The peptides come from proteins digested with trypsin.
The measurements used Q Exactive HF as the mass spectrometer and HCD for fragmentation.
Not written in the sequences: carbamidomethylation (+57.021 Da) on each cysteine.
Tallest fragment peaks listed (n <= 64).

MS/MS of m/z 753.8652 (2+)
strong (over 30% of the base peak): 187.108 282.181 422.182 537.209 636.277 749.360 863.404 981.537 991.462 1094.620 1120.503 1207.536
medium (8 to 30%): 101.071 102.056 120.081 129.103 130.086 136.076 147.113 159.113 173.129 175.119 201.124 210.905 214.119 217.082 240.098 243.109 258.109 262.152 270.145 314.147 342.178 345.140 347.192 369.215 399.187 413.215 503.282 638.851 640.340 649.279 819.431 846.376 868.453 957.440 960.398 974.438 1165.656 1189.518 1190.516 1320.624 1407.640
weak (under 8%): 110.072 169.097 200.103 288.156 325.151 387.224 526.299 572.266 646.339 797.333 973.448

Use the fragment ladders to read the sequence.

Precursor m/z 753.8652 at 2+ works out to 1505.716 Da neutral mass.

y series, reading in from the C-terminus, initial value water plus a proton (19.018):
y1 175.119: +156.101 = R
y2 262.152: +87.033 = S
y3 422.182: +160.030 = C(+57.02)
y4 537.209: +115.027 = D
y5 636.277: +99.068 = V
y6 749.360: +113.083 = L/I
y7 863.404: +114.044 = N
y8 991.462: +128.058 = Q
y9 1120.503: +129.041 = E
y10 1207.536: +87.033 = S
y11 1320.624: +113.088 = L/I
y12 1407.640: +87.016 = S
What remains between the final y ion and the whole peptide (MH+)? 99.08 = V

b ladder, read from the N-terminal end, beginning with a proton (1.007):
b2 187.108: +186.101 = tentatively S + V, order unknown
b4 387.224: +200.116 = tentatively L/I + S, or T + V, order unknown

The peptide in the match is VSLSEQNLVDCSR, at 1505.714 Da by calculation. The mass differences alone cannot distinguish L from I.

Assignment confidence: near certain
Peak labels:
immonium Q 101.07
immonium E 102.06
a2 159.11
b2-H2O 169.10
int SL-CO 173.13
y1 175.12
b2 187.11
int SL 201.12
int SE 217.08
int EQ-H2O 240.10
int QN 243.11
int EQ 258.11
y2 262.15
int SLS-H2O 270.15
b3-H2O 282.18
int SLS 288.16
int SEQ 345.14
b4-H2O 369.22
b4 387.22
y3 422.18
y4 537.21
y5 636.28
y6 749.36
y7-NH3 846.38
y7 863.40
y8-H2O 973.45
y8-NH3 974.44
y8 991.46
y9 1120.50
y10-H2O 1189.52
y10-NH3 1190.52
y10 1207.54
y11 1320.62
y12 1407.64